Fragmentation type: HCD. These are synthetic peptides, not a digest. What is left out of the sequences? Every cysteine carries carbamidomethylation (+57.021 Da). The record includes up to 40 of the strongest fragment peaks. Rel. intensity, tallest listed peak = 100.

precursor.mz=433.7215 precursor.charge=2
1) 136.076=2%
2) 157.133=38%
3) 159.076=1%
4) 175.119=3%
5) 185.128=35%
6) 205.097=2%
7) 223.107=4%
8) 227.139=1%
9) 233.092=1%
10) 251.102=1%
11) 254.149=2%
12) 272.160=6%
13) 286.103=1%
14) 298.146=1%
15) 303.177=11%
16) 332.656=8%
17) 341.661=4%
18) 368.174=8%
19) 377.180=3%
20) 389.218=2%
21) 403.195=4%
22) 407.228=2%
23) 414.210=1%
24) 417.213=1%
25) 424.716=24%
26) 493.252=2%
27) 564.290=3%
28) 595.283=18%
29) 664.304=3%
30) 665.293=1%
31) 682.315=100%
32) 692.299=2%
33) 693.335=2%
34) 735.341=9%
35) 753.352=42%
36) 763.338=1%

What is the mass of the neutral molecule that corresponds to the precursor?
A neutral mass of 865.428 Da follows from (m/z − 1.00728) × 2.

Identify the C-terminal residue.
R, that is, arginine.

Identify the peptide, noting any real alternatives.
#1 LASYEQR, probability 98%

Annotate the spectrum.
y1: 175.12
y2: 303.18
y4: 595.28
y4++: 298.15
y5: 682.32
y5++: 341.66
y6: 753.35
y6++: 377.18
b2: 185.13
b3: 272.16
y3-H2O: 414.21
y5-H2O: 664.30
y5-NH3: 665.29
y5-H2O++: 332.66
y6-H2O: 735.34
y6-H2O++: 368.17
b3-H2O: 254.15
b4-H2O: 417.21
a2: 157.13
precursor-H2O++: 424.72
internal AS: 159.08
internal SY-CO: 223.11
internal SY-H2O: 233.09
internal SY: 251.10
imm(Y): 136.08

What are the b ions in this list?
b2 and b3.

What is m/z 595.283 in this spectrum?
The peak at m/z 595.283 is assigned to y4, which represents the last 4 residues (YEQR), charge 1+.